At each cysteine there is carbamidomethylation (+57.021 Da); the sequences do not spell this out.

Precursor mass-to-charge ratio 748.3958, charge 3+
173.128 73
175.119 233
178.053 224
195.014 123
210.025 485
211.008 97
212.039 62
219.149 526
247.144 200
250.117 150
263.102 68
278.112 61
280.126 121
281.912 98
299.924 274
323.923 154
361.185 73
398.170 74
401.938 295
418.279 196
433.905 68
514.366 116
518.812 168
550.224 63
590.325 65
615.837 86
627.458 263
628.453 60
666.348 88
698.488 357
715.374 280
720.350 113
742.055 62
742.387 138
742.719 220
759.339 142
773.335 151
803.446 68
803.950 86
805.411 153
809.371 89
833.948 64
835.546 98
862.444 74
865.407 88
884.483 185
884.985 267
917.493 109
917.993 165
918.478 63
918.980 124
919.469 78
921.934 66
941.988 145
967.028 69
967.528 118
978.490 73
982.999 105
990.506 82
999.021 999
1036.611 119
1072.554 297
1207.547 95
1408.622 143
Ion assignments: 175.12 -> y1, 219.15 -> a2, 247.14 -> b2, 361.19 -> b3, 418.28 -> y7(2+), 514.37 -> y4, 518.81 -> y10(2+), 627.46 -> y5, 666.35 -> y19(3+), 698.49 -> y6, 715.37 -> y20(3+), 742.39 -> precursor-H2O(3+), 742.72 -> precursor-NH3(3+), 773.34 -> b15(2+), 833.95 -> y16(2+), 835.55 -> y7, 865.41 -> b17(2+), 884.48 -> y17(2+), 884.99 -> y17(2+)+i, 921.93 -> b18(2+), 941.99 -> y18(2+), 978.49 -> b19(2+), 990.51 -> y19-NH3(2+), 999.02 -> y19(2+), 1036.61 -> y10, 1072.55 -> y20(2+), 1207.55 -> b11, 1408.62 -> b14
Candidate: VFNDTCRSGGLGGSHALLLLR (0.99)
Elemental formula: C96H159N31O29S
Calculated mass: 2242.1641 Da
Matched intensity: 57%
Bonds covered: 13 of 20
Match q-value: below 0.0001
Protein: Leucine-rich PPR motif-containing protein, mitochondrial (LRPPRC, P42704)
Protein positions: 108-128
Organism: Homo sapiens
Observed mass: 2242.166 Da
Residues whose order the peaks leave open: C6-L11, G12-S14

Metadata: Organisms in this study: Homo sapiens and Mus musculus. The protease used was trypsin. Note that the instrument was Q Exactive.